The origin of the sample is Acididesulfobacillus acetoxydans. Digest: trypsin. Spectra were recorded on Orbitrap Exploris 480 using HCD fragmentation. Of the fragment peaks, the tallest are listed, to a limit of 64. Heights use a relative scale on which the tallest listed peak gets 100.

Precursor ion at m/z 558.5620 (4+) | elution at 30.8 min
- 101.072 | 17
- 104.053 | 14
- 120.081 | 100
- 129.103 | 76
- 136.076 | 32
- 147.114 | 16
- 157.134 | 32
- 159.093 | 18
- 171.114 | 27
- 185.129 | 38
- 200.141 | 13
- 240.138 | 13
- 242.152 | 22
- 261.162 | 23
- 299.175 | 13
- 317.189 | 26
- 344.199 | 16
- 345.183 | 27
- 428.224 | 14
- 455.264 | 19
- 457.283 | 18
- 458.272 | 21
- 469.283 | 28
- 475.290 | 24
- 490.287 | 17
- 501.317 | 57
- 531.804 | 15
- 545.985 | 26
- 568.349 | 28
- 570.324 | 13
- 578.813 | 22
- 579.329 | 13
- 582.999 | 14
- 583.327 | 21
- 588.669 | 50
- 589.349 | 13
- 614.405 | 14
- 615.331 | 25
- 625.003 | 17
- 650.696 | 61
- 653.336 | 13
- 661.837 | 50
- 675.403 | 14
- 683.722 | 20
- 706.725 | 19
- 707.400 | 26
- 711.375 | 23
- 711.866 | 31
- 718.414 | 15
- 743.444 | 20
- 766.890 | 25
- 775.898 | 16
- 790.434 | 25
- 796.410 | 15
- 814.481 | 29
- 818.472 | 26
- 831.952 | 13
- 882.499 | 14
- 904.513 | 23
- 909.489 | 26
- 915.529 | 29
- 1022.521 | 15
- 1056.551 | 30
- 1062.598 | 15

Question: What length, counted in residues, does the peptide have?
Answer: Residues: 20.

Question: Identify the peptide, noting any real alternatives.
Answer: IGALARPDDIFFTAELPKTR
Match confidence: high, 99%
Next best: -

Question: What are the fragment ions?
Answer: F immonium = 120.081, b2 = 171.114, b3 = 242.152, y8^2+ = 458.272, y4 = 501.317, y9^2+ = 531.804, y5 = 614.405, y19^3+ = 706.725, y6 = 743.444, y7 = 814.481, b9 = 909.489, y8 = 915.529, y9 = 1062.598
Another precursor seems to contribute: LAGGVAVIQVGAATETEMKEKK [z=4] - y1 = 147.114, b2 = 185.129, b4 = 299.175, b6 = 469.283, b7 = 568.349, y8 = 1022.521